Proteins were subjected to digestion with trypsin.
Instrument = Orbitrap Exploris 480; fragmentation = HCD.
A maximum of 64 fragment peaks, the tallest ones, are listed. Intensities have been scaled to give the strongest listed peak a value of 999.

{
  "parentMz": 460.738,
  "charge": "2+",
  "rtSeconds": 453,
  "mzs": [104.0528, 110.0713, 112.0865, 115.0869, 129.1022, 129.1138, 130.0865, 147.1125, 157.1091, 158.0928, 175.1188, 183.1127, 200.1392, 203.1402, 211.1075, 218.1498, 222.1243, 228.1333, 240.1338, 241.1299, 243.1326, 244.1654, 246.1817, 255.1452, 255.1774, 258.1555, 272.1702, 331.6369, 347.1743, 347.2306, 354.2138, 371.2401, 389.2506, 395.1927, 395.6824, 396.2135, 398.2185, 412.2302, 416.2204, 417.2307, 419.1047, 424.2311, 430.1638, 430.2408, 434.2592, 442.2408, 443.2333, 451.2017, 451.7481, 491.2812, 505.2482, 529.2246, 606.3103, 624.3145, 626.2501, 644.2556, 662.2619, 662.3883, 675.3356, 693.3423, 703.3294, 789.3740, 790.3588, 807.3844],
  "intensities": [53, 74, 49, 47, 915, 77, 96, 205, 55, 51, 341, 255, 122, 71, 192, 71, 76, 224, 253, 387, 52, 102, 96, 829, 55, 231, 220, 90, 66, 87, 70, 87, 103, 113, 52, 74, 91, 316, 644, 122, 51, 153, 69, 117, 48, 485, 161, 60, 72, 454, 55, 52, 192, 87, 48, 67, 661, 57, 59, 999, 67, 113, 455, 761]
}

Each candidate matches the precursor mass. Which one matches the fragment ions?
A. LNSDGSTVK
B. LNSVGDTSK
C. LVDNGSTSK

Answer: A

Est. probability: 99%
Explained peaks:
147.1125	y1
246.1817	y2
347.2306	y3
434.2592	y4
491.2812	y5
606.3103	y6
693.3423	y7
347.1743	y7++
807.3844	y8
228.1333	b2
129.1022	y1-H2O
130.0865	y1-NH3
417.2307	y4-NH3
675.3356	y7-H2O
789.3740	y8-H2O
790.3588	y8-NH3
395.1927	y8-H2O++
395.6824	y8-NH3++
211.1075	b2-NH3
200.1392	a2